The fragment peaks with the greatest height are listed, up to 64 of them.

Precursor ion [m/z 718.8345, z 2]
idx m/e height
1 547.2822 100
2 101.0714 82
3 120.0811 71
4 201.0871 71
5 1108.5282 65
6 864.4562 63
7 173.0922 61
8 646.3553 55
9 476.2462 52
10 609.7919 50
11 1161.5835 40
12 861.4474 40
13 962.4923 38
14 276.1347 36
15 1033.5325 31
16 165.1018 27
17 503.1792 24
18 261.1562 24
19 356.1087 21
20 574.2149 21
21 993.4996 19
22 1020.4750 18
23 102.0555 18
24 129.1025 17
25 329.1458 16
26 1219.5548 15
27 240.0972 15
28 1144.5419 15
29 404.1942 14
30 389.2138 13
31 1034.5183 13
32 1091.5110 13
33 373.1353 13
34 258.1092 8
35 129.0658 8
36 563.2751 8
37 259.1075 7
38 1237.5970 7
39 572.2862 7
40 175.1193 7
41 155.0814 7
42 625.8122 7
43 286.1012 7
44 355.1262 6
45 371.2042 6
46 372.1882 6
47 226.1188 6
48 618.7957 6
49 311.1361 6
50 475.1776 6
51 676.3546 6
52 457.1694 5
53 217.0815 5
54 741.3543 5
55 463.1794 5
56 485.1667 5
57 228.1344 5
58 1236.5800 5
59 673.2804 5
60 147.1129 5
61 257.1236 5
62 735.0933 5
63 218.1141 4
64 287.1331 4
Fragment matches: 547.2822 y5, 101.0714 immonium Q, 120.0811 immonium F, 201.0871 b2, 1108.5282 y10, 864.4562 y8, 173.0922 a2, 646.3553 y6, 476.2462 y4, 609.7919 y11-H2O(2+), 261.1562 y2, 993.4996 y9, 102.0555 immonium E, 129.1025 y1-H2O, 329.1458 b3, 1219.5548 y11-NH3, 240.0972 EQ-H2O internal, 389.2138 y3, 373.1353 EQD internal, 258.1092 EQ internal, 355.1262 EQD-H2O internal, 371.2042 y3-H2O, 372.1882 y3-NH3, 618.7957 y11(2+), 311.1361 b3-H2O, 463.1794 DEFA internal, 1236.5800 y11, 147.1129 y1, 287.1331 ASQ internal
Putative peptide: AEQDEFAVASQNK [firm, 99%]
PTMs: none
Calculated monoisotopic mass: 1435.6579 Da
Mass error: -2.4 ppm
Share of listed intensity explained: 65%
Bond coverage: 10 of 12
Protein match: Acetyl-CoA acetyltransferase (Pden_2026, A1B3M4)
Organism: Paracoccus denitrificans
Another precursor seems to contribute: FQQATGQLESTAR, 2+, precursor 718.86. Ions: 175.1193 y1, 276.1347 b2, 404.1942 b3, 563.2751 y5, 861.4474 y8, 962.4923 y9, 1033.5325 y10, 1161.5835 y11

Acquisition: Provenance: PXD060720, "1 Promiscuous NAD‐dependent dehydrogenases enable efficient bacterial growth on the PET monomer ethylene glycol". The biological source of the sample is Paracoccus denitrificans SD1. Peptides were produced with trypsin as the protease. The mass spectrometer used was Orbitrap Exploris 480, with HCD as the fragmentation method.